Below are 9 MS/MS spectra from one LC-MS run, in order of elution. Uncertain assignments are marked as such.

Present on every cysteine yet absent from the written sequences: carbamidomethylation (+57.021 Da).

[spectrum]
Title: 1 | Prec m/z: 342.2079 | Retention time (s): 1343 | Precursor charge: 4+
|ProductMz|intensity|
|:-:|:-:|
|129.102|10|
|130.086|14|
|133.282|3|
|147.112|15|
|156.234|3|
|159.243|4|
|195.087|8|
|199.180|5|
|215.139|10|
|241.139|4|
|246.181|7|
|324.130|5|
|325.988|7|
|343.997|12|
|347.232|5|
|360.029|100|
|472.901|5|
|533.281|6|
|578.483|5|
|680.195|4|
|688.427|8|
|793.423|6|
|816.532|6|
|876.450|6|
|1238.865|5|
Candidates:
1. IIEGHKVEITVK [90%]
Modified residues: none
Molecular formula: C62H108N16O18
Bond coverage: 5 of 11
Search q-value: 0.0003
Protein match: ATP-dependent clpX-like chaperone, mitochondrial (MCX1, P38323)
Neutral mass: 1364.802 Da
Annotation: 129.102 is y1-H2O, 130.086 is y1-NH3, 147.112 is y1, 199.180 is a2, 246.181 is y2, 324.130 is int EGH, 347.232 is y3, 688.427 is y6, 816.532 is y7

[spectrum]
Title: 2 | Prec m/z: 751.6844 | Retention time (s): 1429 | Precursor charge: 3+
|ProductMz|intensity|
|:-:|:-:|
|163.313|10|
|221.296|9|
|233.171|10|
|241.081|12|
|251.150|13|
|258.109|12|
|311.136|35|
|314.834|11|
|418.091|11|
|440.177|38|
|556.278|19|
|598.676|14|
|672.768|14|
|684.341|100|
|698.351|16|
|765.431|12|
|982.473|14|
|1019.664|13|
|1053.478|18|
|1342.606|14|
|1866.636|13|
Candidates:
1. [Gln->pyro-Glu]-QAQELEKNESSDNIGANTGHK [90%]
Modified residues: cyclisation to pyroglutamate on the N-terminus
Molecular formula: C91H145N29O38
Bond coverage: 5 of 20
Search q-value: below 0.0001
Protein match: General amino acid permease AGP1 (AGP1, P25376)
Neutral mass: 2252.031 Da
Annotation: 258.109 is int QE, 311.136 is b3, 440.177 is b4, 556.278 is y5, 684.341 is y7, 1053.478 is b9

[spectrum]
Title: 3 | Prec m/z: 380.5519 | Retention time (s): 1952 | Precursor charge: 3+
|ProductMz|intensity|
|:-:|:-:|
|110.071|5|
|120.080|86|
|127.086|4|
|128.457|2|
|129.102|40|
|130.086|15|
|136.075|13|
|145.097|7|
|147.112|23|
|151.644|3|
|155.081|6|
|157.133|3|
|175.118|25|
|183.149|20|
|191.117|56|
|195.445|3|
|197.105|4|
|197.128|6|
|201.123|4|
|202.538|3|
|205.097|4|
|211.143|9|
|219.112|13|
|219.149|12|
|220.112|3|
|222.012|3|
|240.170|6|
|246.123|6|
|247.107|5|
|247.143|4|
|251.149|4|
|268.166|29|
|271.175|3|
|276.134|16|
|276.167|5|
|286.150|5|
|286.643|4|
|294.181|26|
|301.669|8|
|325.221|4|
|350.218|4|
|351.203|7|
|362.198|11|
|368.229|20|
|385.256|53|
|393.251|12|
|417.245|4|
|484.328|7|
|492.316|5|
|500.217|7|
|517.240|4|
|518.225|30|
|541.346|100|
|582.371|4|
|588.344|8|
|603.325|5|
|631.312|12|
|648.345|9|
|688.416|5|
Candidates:
1. QYKDLVVFK [98%]
Modified residues: none
Molecular formula: C55H86N12O14
Bond coverage: 4 of 8
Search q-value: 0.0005
Protein match: Exportin-1 (CRM1, P30822)
Neutral mass: 1138.634 Da
Annotation: 120.080 is imm(F), 129.102 is y1-H2O, 130.086 is y1-NH3, 136.075 is imm(Y), 147.112 is y1, 197.128 is y3^2, 294.181 is y2, 393.251 is y3, 492.316 is y4, 517.240 is b4-H2O, 518.225 is b4-NH3, 631.312 is b5-NH3, 648.345 is b5

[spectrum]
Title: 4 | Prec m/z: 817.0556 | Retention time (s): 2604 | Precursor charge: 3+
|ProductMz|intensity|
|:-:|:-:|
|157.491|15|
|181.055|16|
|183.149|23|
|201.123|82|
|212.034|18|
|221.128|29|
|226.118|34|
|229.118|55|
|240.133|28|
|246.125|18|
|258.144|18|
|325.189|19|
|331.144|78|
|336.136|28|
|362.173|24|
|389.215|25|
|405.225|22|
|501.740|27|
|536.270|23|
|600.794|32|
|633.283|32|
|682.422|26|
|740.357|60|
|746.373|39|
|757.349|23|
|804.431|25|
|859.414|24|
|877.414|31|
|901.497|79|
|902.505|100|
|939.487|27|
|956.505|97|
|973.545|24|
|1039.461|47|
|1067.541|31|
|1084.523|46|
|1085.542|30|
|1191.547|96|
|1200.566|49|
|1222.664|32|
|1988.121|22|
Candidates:
1. LPDENQNLDYYQPLLEDGANK [90%]
Modified residues: none
Molecular formula: C107H161N27O39
Bond coverage: 5 of 20
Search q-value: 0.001
Protein match: U3 small nucleolar RNA-associated protein 20 (UTP20, P35194)
Neutral mass: 2448.145 Da
Annotation: 183.149 is a2, 389.215 is y4, 633.283 is y6, 746.373 is y7, 939.487 is y9-NH3, 956.505 is y9, 1039.461 is b9, 1067.541 is y10-NH3

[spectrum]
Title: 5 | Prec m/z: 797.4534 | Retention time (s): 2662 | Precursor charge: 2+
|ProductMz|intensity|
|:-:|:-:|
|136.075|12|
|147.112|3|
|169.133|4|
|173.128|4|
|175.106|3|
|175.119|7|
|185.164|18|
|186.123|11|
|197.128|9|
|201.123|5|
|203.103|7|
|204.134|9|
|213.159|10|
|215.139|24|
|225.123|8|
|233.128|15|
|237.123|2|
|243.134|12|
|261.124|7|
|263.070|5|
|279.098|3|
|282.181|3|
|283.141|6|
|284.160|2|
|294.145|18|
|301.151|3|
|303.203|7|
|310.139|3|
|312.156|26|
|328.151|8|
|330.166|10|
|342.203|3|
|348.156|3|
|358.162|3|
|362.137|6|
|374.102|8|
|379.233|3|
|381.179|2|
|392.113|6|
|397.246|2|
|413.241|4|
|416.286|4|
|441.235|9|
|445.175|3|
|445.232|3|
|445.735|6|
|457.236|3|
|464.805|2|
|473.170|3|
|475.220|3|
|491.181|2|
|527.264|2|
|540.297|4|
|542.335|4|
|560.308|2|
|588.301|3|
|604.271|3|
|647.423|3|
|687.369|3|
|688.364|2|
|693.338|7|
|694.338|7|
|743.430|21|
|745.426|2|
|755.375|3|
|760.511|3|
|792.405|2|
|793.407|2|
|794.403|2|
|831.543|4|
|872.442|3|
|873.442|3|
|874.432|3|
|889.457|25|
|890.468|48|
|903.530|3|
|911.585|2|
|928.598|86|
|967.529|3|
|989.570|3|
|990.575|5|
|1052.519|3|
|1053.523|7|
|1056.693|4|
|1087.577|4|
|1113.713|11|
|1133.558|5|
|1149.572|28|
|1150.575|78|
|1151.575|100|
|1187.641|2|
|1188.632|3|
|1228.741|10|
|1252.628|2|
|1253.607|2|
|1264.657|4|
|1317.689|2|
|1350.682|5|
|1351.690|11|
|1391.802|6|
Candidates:
1. TTYDGKPALLFIVR [99%]
Modified residues: none
Molecular formula: C75H120N18O20
Bond coverage: 9 of 13
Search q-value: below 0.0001
Protein match: Ribosome biogenesis protein RLP7 (RLP7, P40693)
Neutral mass: 1592.892 Da
Annotation: 136.075 is imm(Y), 175.106 is a2, 175.119 is y1, 203.103 is b2, 348.156 is b3-H2O, 464.805 is y8^2, 647.423 is y5, 760.511 is y6, 831.543 is y7, 928.598 is y8, 1056.693 is y9, 1113.713 is y10, 1228.741 is y11, 1391.802 is y12
Probable co-eluting peptide: VLEDM[Oxidation]VFPTEIVGK [z=2] - 147.112 is y1, 204.134 is y2, 213.159 is b2, 303.203 is y3, 342.203 is b3, 416.286 is y4, 743.430 is y7, 989.570 is y9

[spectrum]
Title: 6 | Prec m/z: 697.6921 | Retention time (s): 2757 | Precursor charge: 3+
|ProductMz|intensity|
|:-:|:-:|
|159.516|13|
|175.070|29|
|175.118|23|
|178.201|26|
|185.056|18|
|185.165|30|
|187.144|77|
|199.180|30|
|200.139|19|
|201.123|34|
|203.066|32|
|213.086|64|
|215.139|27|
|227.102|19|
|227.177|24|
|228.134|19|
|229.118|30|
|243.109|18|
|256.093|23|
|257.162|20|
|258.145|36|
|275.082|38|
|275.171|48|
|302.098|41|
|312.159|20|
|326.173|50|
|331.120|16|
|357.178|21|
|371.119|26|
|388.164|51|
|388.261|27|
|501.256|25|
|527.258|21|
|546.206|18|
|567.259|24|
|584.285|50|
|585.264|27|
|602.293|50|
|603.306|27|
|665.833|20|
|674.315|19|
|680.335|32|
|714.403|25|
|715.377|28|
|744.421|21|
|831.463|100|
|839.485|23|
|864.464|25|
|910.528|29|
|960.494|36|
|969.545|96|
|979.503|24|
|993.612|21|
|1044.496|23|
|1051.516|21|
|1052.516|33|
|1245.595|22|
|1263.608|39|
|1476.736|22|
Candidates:
1. TICNLLISDTESNELIQK [99%]
Modified residues: only the fixed ones
Molecular formula: C88H151N23O33S
Bond coverage: 9 of 17
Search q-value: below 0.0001
Protein match: Cohesin subunit SCC3 (IRR1, P40541)
Neutral mass: 2090.054 Da
Annotation: 187.144 is a2, 215.139 is b2, 257.162 is y2-H2O, 258.145 is y2-NH3, 275.171 is y2, 357.178 is int NEL, 388.164 is int ICN, 388.261 is y3, 584.285 is b5-H2O, 585.264 is b5-NH3, 602.293 is b5, 680.335 is y12-NH3^2, 715.377 is b6, 744.421 is y6, 831.463 is y7, 960.494 is y8, 1245.595 is y11-H2O, 1263.608 is y11

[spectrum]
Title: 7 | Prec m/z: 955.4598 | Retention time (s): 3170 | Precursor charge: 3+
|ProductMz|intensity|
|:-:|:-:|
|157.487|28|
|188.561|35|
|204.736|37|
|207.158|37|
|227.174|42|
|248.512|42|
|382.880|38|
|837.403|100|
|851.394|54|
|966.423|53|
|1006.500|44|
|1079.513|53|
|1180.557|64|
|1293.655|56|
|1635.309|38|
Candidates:
1. VKYLDTTSSM[Oxidation]TGSLSPCAELFIDGQK [60%]
2. another sequence or form [40%]
Neutral mass: 2863.358 Da
Annotation: 1079.513 is b20^2, 1180.557 is y10

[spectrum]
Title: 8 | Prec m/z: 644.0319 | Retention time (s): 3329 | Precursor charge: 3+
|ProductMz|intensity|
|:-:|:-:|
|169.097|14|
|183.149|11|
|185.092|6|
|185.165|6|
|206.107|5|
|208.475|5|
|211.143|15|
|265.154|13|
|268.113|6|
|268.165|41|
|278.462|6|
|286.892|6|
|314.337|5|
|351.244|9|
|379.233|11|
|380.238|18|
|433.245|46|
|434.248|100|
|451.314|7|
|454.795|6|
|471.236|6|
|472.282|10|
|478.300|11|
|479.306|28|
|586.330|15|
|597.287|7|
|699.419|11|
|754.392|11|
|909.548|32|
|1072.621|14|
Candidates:
1. LAFPTNTIYPLLNPSLR [90%]
Modified residues: none
Molecular formula: C91H144N22O24
Bond coverage: 5 of 16
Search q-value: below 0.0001
Protein match: Protein HIR2 (HIR2, P32480)
Neutral mass: 1929.074 Da
Annotation: 472.282 is y4, 586.330 is y5, 699.419 is y6, 909.548 is y8, 1072.621 is y9

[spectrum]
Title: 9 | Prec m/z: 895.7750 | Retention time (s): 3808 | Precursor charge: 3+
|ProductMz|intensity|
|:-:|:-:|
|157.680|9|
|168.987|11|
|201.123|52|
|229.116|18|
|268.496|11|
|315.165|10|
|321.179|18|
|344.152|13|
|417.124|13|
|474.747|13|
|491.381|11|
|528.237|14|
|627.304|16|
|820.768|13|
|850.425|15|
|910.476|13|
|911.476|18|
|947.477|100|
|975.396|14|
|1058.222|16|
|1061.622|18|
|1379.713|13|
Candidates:
1. DIDDALNM[Oxidation]LFLFSNLPSTNQVSSK [60%]
2. another sequence or form [40%]
Neutral mass: 2684.303 Da
Annotation: 201.123 is a2, 229.116 is b2, 315.165 is int SNL, 321.179 is y3, 344.152 is b3, 528.237 is int PSTNQ, 850.425 is y8, 947.477 is y9

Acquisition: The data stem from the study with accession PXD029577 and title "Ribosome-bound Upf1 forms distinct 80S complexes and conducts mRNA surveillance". The sample originates from Saccharomyces cerevisiae. Sample details: method: Orbitrap Fusion Lumos, C-terminal FLAG tag dataset. Protease: trypsin.